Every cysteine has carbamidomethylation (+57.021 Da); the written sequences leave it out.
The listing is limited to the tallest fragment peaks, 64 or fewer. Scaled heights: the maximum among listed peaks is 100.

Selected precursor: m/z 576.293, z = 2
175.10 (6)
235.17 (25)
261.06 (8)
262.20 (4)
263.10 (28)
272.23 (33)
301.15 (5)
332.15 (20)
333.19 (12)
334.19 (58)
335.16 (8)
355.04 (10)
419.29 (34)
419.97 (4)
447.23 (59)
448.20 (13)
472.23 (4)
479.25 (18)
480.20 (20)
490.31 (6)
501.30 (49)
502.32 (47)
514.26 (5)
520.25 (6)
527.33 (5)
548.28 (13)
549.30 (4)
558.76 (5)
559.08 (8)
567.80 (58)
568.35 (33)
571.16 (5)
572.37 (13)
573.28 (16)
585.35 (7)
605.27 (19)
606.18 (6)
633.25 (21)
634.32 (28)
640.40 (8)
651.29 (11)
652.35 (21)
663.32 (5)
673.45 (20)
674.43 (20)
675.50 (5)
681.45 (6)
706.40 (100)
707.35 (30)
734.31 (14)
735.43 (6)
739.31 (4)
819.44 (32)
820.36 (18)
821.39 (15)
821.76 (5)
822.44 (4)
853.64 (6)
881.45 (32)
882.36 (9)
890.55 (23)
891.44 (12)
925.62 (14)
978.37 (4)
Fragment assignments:
175.10	y1 +R
501.30	y5
572.37	y6 +A
673.45	y7 +T
891.44	y9 +AF
261.06	b2 +(ac)-AF
332.15	b3 +A
479.25	b4 +F
651.29	b6 +TA
633.25	b6-H2O
Candidate peptides: {"(ac)-AFAFTAPSAAR": "secure"}
Modified residues: acetylation on the N-terminus; Elemental formula: C53H78N14O15; Monoisotopic mass: 1150.5771 Da; Matched intensity: 16%; From protein: Uncharacterized protein (AB1Y20_014340, A0AB34IDD9); Residues: 2-12; Measured neutral mass: 1150.571 Da; Order taken from the database: A1-F2, P7-A10

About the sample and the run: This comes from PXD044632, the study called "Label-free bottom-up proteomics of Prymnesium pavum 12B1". Species of origin: Prymnesium parvum. Sample details: strain: 12B1; material: lyophilized cell pellet; extract: tryptic peptides (urea/SDS lysate). Cleavage enzyme: trypsin. Note that the data were acquired on Orbitrap Fusion with CID fragmentation. The fragment scans are low resolution (about ±0.5 m/z).